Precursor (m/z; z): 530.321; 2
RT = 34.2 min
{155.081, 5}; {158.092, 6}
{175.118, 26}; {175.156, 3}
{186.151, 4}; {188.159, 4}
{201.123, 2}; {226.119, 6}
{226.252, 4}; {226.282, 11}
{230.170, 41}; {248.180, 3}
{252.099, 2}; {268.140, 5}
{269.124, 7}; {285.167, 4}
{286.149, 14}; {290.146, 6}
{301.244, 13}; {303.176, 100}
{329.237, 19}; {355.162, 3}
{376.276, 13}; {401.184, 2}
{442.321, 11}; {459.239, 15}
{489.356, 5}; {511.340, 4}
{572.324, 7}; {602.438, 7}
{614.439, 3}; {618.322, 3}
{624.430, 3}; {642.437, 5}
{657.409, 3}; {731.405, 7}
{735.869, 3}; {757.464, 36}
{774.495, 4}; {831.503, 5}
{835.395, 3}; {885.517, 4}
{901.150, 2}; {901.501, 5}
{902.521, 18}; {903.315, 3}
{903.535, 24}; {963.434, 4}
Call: (tmt)-VLSIDQR (prob. 90%)
Modified residues: a TMT 6/10/11-plex tag on the N-terminus; Formula: C43[13C]4H83N12[15N]O14; Theoretical neutral mass: 1058.6287 Da; Backbone bonds with an ion: 5 of 6; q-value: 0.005; From protein: Protein archease (ZBTB8OS, Q8IWT0); Location: 113-119; Taxon: Homo sapiens; Neutral mass: 1058.627 Da
Fragment matches:
y1-NH3: 158.092
y1: 175.118
LS internal: 201.123
tag ion: 230.170
y2-H2O: 285.167
y2-NH3: 286.149
a1: 301.244
y2: 303.176
b1: 329.237
b2: 442.321
b3-H2O: 511.340
a4: 614.439
y5: 618.322
b4-H2O: 624.430
b4: 642.437
y6: 731.405
b5: 757.464
b6: 885.517

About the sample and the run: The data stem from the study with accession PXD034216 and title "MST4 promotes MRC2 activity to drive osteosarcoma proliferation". The sample derives from Homo sapiens. Protease used: trypsin. The mass spectrometer used was Orbitrap Fusion, with HCD as the fragmentation method.